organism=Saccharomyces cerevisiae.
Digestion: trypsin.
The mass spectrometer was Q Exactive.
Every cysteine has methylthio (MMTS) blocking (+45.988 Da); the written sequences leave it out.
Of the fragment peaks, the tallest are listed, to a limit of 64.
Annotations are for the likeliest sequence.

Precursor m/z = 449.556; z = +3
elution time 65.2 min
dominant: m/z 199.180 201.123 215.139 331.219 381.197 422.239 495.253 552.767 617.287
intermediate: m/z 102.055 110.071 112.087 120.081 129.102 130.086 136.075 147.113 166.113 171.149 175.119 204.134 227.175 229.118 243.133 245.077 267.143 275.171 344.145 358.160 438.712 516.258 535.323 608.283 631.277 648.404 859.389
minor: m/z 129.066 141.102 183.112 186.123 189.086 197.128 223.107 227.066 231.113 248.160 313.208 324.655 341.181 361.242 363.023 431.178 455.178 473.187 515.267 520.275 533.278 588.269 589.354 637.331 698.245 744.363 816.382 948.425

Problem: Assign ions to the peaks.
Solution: immonium E (102.055), immonium R-NH3 (112.087), y2++ (166.113), y1 (175.119), int. DI-CO (201.123), a2 (215.139), int. ED-H2O (227.066), int. DI (229.118), b2 (243.133), int. ED (245.077), y4++ (267.143), y2-H2O (313.208), y5++ (324.655), y2 (331.219), int. DID (344.145), b3 (358.160), y6++ (381.197), int. DIDS (431.178), y7++ (438.712), int. EDID (473.187), y8++ (495.253), y4-H2O (515.267), y4 (533.278), y9++ (552.767), y10-H2O++ (608.283), y10++ (617.287), y5-NH3 (631.277), y6-NH3 (744.363), y7-NH3 (859.389)

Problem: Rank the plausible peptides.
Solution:
* LEDIDIDSDRR: confident, 99%